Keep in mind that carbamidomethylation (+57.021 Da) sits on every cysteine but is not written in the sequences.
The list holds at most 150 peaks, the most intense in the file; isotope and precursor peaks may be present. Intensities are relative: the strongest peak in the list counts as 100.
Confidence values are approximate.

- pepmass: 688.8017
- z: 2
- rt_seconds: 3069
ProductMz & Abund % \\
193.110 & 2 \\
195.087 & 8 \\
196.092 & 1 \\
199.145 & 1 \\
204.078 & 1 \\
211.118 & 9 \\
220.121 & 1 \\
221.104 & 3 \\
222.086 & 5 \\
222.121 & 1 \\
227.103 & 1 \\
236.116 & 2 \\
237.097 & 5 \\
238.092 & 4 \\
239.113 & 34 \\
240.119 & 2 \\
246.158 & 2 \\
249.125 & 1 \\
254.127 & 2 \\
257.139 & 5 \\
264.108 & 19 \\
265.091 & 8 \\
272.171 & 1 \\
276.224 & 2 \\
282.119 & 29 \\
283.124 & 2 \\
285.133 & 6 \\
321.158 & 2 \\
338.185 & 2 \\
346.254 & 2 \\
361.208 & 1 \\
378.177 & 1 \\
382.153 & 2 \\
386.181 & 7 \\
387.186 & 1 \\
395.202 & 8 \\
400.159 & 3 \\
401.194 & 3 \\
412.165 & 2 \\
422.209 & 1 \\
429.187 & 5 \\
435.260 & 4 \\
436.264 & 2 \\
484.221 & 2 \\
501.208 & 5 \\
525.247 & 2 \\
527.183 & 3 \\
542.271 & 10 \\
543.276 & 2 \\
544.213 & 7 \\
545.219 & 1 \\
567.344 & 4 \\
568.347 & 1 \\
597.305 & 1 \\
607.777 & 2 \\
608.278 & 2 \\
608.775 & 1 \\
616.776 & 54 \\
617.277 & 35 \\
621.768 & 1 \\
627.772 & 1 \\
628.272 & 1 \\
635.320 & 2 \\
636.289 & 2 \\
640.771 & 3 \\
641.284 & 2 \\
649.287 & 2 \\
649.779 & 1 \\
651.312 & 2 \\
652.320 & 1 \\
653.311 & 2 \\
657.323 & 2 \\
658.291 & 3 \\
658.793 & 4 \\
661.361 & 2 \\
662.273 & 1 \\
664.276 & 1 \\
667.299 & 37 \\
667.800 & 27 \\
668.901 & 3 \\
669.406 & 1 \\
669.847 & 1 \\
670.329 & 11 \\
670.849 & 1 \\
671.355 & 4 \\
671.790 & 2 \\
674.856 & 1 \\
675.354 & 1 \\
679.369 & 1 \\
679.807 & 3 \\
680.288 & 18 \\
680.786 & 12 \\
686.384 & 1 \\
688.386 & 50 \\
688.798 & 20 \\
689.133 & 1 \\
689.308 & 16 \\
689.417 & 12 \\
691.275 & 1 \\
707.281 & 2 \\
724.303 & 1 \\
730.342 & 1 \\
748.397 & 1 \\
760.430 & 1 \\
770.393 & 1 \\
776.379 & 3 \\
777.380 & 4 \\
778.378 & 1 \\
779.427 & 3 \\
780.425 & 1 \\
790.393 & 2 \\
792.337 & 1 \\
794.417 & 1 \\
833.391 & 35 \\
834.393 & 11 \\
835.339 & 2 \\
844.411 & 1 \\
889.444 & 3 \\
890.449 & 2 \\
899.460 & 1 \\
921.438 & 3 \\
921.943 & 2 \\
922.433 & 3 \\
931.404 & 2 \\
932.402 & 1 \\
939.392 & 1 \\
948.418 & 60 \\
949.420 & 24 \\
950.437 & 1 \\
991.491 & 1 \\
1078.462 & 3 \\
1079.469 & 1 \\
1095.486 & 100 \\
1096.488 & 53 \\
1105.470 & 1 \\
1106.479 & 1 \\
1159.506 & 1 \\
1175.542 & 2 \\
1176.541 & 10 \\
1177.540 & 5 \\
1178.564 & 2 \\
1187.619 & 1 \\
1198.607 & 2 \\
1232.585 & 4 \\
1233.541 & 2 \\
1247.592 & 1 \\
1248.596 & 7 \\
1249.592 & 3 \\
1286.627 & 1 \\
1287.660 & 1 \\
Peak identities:
338.185	y2
395.202	y3
542.271	y4
670.329	y5
833.391	y6
948.418	y7
1095.486	y8
616.776	y9(2+)
282.119	b2
429.187	b3
544.213	b4
707.281	b5
835.339	b6
321.158	y2-NH3
378.177	y3-NH3
525.247	y4-NH3
1078.462	y8-NH3
607.777	y9-H2O(2+)
264.108	b2-H2O
254.127	a2
401.194	a3
680.288	precursor-NH3(2+)
688.798	precursor(2+)
257.139	int. HF-CO
285.133	int. HF
400.159	int. HFD
283.124	b2 M+1
543.276	y4 M+1
545.219	b4 M+1
608.278	y9-H2O(2+) M+1
608.775	y9-H2O(2+) M+2
617.277	y9(2+) M+1
680.786	precursor-NH3(2+) M+1
834.393	y6 M+1
949.420	y7 M+1
1079.469	y8-NH3 M+1
1096.488	y8 M+1
Match: (carb)-THFDYQFGYR (very strong)
PTMs: carbamylation on the N-terminus
Elemental formula: C64H81N17O18
Theoretical neutral mass: 1375.5945 Da
Intensity explained: 58%
Backbone bonds with an ion: 8 of 9
Taxon: Homo sapiens
Measured neutral mass: 1375.589 Da
Order taken from the database: Y9-R10

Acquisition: The sample was taken from Homo sapiens. Recorded for this sample: strain: BT-474; material: cultured breast cancer cells; extract: full proteome, hydrophilic strong anion exchange fractionation; fraction: 23. Proteins were digested with trypsin. Fragmentation was done with HCD.